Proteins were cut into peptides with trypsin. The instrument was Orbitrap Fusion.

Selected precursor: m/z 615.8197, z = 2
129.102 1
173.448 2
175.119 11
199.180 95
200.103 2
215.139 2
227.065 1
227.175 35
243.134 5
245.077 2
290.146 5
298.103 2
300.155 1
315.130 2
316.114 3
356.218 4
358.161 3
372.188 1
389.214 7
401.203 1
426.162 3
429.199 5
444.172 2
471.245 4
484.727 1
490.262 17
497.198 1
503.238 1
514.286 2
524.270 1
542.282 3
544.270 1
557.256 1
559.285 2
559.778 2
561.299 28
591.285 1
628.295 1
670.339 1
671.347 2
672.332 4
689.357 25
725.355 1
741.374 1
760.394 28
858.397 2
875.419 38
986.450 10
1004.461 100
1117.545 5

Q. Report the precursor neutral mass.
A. Subtract 1.00728 from the m/z and multiply the result by 2: 1229.625 Da.

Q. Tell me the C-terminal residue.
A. Arginine (R)

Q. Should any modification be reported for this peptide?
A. No, none to report.

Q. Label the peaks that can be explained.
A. 175.119 is y1 +R, 290.146 is y2 +D, 389.214 is y3 +V, 490.262 is y4 +T, 561.299 is y5 +A, 689.357 is y6 +Q, 760.394 is y7 +A, 875.419 is y8 +D, 1004.461 is y9 +E, 1117.545 is y10 +I, 227.175 is b2 +LI, 356.218 is b3 +E, 471.245 is b4 +D, 542.282 is b5 +A, 670.339 is b6 +Q, 741.374 is b7 +A, 372.188 is y3-NH3, 544.270 is y5-NH3, 671.347 is y6-H2O, 672.332 is y6-NH3, 858.397 is y8-NH3, 986.450 is y9-H2O, 524.270 is b5-H2O, 199.180 is a2, 514.286 is a5, 200.103 is int AQ, 215.139 is int IE-CO, 227.065 is int ED-H2O, 243.134 is int IE, 245.077 is int ED, 298.103 is int EDA-H2O, 315.130 is int DAQ, 316.114 is int EDA, 358.161 is int IED, 429.199 is int IEDA, 444.172 is int EDAQ

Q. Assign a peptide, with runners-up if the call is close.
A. LIEDAQATVDR
Estimated confidence: firm, 99%
Other contenders: none found

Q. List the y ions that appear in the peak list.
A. y1, y2, y3, y4, y5, y6, y7, y8, y9 and y10.

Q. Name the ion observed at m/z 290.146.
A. m/z 290.146 is due to y2, that is, the last 2 residues (DR), charge 1+.